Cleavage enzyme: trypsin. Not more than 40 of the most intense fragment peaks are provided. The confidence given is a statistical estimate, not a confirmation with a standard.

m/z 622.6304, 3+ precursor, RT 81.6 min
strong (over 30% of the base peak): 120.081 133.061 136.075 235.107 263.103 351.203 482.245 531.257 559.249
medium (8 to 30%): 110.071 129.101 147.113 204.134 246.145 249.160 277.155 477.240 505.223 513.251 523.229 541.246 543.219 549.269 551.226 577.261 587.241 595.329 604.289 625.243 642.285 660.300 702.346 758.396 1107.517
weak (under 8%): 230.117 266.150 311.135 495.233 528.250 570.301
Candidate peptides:
#1 FDNPSVVSDFYLMFGK 99%
Modifications: none; Formula: C88H124N18O25S; Calculated monoisotopic mass: 1864.8706 Da; Matched intensity: 56%; Backbone bonds with an ion: 9 of 15; Observed mass: 1864.869 Da; Order not shown by the fragments: F1-D2, N3-V6, S8-F10
Peak identities:
120.081,imm F
129.101,y1-H2O+
136.075,imm Y
147.113,y1+
204.134,y2+
235.107,a2+
249.160,int(YL-CO)
263.103,b2+
277.155,int(YL)
351.203,y3+
482.245,y4+
543.219,b5-H2O+
595.329,y5+
642.285,b6-H2O+
660.300,b6+
758.396,y6+
1107.517,y9+